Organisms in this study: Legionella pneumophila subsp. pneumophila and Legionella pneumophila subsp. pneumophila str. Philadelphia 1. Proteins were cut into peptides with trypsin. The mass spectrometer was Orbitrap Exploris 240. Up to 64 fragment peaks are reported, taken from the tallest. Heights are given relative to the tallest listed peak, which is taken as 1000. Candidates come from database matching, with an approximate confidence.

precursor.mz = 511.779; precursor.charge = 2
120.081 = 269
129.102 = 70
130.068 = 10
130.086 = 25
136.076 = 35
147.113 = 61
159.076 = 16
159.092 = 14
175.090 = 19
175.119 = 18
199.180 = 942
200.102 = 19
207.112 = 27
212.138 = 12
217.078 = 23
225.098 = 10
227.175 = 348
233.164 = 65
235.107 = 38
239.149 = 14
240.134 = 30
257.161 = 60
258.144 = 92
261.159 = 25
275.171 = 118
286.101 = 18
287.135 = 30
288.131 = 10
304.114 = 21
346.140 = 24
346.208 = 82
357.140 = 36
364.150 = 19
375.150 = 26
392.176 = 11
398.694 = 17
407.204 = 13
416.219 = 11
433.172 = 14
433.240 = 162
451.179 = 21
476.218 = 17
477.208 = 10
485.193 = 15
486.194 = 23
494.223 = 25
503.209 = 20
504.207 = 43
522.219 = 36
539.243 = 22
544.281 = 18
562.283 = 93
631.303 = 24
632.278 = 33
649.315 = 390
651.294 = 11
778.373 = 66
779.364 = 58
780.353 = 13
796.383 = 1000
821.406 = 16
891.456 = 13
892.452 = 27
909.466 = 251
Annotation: 120.08 -> immonium F, 129.10 -> y1-H2O, 130.09 -> y1-NH3, 147.11 -> y1, 159.08 -> SA internal, 199.18 -> a2, 200.10 -> AQ internal, 207.11 -> FS-CO internal, 227.18 -> b2, 233.16 -> LF-CO internal, 235.11 -> FS internal, 257.16 -> y2-H2O, 258.14 -> y2-NH3, 261.16 -> LF internal, 275.17 -> y2, 286.10 -> SES-H2O internal, 287.14 -> SAQ internal, 304.11 -> SES internal, 346.14 -> FSE-H2O internal, 346.21 -> y3, 364.15 -> FSE internal, 375.15 -> SESA internal, 398.69 -> y7++, 433.24 -> y4, 451.18 -> FSES internal, 562.28 -> y5, 631.30 -> y6-H2O, 649.32 -> y6, 778.37 -> y7-H2O, 796.38 -> y7, 891.46 -> y8-H2O, 909.47 -> y8
Leading candidate: ILFSESAQK, probability 0.99
Modified residues: none
Share of listed intensity explained: 87%
Species: Legionella pneumophila
Observed mass: 1021.543 Da